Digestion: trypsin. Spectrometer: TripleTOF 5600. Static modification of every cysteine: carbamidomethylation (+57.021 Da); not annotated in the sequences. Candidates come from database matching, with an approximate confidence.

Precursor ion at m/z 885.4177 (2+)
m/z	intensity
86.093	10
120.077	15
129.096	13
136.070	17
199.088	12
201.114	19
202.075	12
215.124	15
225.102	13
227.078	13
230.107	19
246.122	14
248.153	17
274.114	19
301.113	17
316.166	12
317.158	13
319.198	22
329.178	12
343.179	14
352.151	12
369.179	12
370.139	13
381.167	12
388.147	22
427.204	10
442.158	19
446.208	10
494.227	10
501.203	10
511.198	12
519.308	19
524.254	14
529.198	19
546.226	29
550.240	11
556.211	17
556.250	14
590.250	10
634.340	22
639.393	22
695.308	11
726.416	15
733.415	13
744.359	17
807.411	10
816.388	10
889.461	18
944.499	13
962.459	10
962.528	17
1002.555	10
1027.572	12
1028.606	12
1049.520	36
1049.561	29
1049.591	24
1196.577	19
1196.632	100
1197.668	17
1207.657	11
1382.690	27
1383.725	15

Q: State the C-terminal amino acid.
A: Lysine, i.e. K.

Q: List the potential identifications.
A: GENSWFSTQVDTVATK (confidence 99%)

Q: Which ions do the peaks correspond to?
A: 301.113 [b3], 319.198 [y3], 370.139 [b4-18], 388.147 [b4], 519.308 [y5], 556.211 [b5-18], 634.340 [y6], 733.415 [y7], 944.499 [y9-18], 962.528 [y9], 1049.561 [y10], 1196.632 [y11], 1382.690 [y12]

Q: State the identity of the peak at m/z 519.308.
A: Assignment for m/z 519.308: y5, i.e. the last 5 residues (TVATK), charge 1+.

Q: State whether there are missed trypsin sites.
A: Zero.

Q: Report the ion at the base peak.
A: The m/z 1196.632 peak is y11, meaning the last 11 residues (FSTQVDTVATK), charge 1+.

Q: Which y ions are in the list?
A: y3, y5, y6, y7, y9, y10, y11 and y12.